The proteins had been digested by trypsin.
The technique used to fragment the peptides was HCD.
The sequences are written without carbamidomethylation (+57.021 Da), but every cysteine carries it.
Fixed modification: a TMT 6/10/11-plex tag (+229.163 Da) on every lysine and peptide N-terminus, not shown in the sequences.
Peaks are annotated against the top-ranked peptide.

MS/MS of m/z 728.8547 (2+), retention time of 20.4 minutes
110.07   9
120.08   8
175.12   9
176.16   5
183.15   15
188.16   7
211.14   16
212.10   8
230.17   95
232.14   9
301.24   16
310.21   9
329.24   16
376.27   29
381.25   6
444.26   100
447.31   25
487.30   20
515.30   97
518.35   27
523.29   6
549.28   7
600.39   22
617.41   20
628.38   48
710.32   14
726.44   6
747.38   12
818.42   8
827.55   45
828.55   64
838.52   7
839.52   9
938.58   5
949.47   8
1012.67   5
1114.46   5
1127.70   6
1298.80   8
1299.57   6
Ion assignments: 175.12 (y1), 232.14 (y2), 710.32 (y6), 1114.46 (y10), 747.38 (b5), 818.42 (b6), 120.08 (immonium F), 230.17 (tag ion)
Putative peptide: LGMTDAFMEGR (0.90)
Modified residues: only the fixed ones | Formula: C59[13C]4H102N15[15N]O19S2 | Calculated monoisotopic mass: 1455.7053 Da
Likely co-fragmented peptide: VDAIPIVAAK, charge 2, m/z 727.97; its peaks: 376.27 (y1), 444.26 (b2), 447.31 (y2), 515.30 (b3), 518.35 (y3), 617.41 (y4), 628.38 (b4), 827.55 (y6), 838.52 (b6)